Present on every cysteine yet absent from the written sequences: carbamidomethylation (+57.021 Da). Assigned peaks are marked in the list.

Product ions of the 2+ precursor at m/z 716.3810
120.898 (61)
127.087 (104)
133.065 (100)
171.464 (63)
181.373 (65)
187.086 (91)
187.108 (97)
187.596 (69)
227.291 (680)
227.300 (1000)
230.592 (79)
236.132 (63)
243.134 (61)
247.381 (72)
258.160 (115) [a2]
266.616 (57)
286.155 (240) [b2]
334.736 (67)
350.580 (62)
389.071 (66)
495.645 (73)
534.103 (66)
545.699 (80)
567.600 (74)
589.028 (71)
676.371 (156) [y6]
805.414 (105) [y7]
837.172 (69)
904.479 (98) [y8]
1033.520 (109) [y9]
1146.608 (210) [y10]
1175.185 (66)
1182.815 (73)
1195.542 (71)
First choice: VWLEVEP[Oxidation]VGM[Oxidation]LK
Posterior probability: 0.35
Also possible: something unlisted - 0.65
Precursor neutral mass: 1430.747 Da

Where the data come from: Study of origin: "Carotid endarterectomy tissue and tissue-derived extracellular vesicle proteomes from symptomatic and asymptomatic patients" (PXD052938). This sample is of Homo sapiens origin. Digested with trypsin. Instrument = Orbitrap Exploris 480; fragmentation = HCD.